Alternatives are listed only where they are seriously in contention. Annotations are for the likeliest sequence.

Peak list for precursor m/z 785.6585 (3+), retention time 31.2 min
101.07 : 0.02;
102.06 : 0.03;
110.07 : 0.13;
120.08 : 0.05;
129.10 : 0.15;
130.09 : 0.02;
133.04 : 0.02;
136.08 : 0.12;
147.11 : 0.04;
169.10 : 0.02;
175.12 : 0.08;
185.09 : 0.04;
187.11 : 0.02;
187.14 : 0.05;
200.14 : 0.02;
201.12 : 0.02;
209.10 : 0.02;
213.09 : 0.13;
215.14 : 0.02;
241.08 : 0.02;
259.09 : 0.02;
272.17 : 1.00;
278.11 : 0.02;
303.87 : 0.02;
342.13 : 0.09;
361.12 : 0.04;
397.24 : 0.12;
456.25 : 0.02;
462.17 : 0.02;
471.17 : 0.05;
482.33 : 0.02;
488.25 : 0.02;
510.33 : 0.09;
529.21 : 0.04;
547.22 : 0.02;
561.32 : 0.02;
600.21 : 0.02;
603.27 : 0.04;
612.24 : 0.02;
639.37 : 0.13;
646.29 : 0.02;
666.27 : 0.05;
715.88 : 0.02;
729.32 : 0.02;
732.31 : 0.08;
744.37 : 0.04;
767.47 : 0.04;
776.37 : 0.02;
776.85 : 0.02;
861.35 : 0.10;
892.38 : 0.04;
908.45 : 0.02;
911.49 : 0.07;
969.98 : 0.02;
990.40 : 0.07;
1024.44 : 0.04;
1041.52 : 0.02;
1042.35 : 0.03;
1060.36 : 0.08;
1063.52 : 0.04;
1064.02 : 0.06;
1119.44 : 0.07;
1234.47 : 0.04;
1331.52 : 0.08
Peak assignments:
175.12	y1
272.17	y2
488.25	y4
603.27	y5
732.31	y6
861.35	y7
990.40	y8
1119.44	y9
1234.47	y10
1331.52	y11
666.27	y11(2+)
187.11	b2
646.29	b6
1024.44	b9
169.10	b2-H2O
729.32	b7-H2O
892.38	b8-H2O
185.09	int PD-CO
213.09	int PD
241.08	int EE-H2O
259.09	int EE
278.11	int YN
342.13	int PDE
361.12	int C[Carbamidomethyl]AE
462.17	int C[Carbamidomethyl]AET
471.17	int PDEE
600.21	int PDEEE
102.06	imm. E
133.04	imm. C(cam)
136.08	imm. Y
Candidate: VSVC[Carbamidomethyl]AETYNPDEEEEDTDPR (confidence 0.99)
Molecular formula: C95H143N25O43S | Theoretical neutral mass: 2353.9492 Da | Share of listed intensity explained: 61% | Backbone bonds with an ion: 12 of 19 | Organism: Homo sapiens | Measured neutral mass: 2353.954 Da | Stretches of unproven order: V1-S2, V3-E6, T7-N9, T17-D18

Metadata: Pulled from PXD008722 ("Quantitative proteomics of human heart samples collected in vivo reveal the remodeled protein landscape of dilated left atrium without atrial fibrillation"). Biological source: Homo sapiens. The sample: material: right atrium biopsy; clinical group: mitral valve regurgitation; fraction: 5. Digestion: trypsin. Spectra were acquired by HCD fragmentation; the instrument was Q Exactive.